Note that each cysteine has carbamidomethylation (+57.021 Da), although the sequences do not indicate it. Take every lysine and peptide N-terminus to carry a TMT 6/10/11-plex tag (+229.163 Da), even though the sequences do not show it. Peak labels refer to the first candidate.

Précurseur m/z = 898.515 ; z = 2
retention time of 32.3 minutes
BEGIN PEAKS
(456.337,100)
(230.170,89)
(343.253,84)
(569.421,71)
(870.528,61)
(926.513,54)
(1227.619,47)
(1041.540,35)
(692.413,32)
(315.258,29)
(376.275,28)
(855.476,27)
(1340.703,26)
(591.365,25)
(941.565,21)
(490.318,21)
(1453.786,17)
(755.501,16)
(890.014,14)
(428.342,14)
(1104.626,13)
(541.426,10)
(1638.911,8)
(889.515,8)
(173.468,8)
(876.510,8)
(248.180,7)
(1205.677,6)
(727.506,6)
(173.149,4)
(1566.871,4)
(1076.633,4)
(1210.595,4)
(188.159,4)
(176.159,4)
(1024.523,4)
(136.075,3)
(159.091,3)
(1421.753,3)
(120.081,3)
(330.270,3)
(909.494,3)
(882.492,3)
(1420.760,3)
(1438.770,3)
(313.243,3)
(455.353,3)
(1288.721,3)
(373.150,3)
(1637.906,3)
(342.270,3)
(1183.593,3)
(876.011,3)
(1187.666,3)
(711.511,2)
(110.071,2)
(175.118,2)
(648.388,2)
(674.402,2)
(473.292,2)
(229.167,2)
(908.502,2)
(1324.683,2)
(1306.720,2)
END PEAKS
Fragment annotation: 136.08 (immonium Y), 159.09 (immonium W), 230.17 (whole tag), 315.26 (a1), 343.25 (b1), 373.15 (WDA internal), 376.28 (y1), 428.34 (a2), 456.34 (b2), 473.29 (y2-17), 490.32 (y2), 541.43 (a3), 569.42 (b3), 591.37 (y3), 674.40 (y4-18), 692.41 (y4), 727.51 (a4), 755.50 (b4), 855.48 (y5), 870.53 (b5), 889.52 (p-18^2+), 890.01 (p-17^2+), 908.50 (y6-18), 909.49 (y6-17), 926.51 (y6), 941.57 (b6), 1041.54 (y7), 1076.63 (a7), 1104.63 (b7), 1187.67 (b8-18), 1205.68 (b8), 1210.60 (y8-17), 1227.62 (y8), 1288.72 (b9-18), 1306.72 (b9), 1340.70 (y9), 1420.76 (b10), 1421.75 (b10 13C), 1453.79 (y10)
Top candidate: LIIWDAYTTNK
ID confidence: 90%
Could also be: n/a
Monoisotopic mass: 1795.0286 Da
Intensity explained: 91%
Cleavages seen: 10 of 10
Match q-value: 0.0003
Source protein: G protein beta subunit-like protein (CTHT_0026600, G0S6L1)
Residues: 95-105
Species: Chaetomium thermophilum
Measured neutral mass: 1795.015 Da

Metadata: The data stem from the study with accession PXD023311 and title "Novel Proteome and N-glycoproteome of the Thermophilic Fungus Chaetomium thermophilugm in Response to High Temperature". The biological source of the sample is Thermochaetoides thermophila. Sample conditions: strain: CGMCC 3.17990; material: mycelium; medium: CCM medium; time: 3 days growth; temperature: 30, 50 and 55 °C mixed in one TMT set; fraction: 4. Digested with trypsin. Mass spectrometer Q Exactive Plus, fragmentation HCD.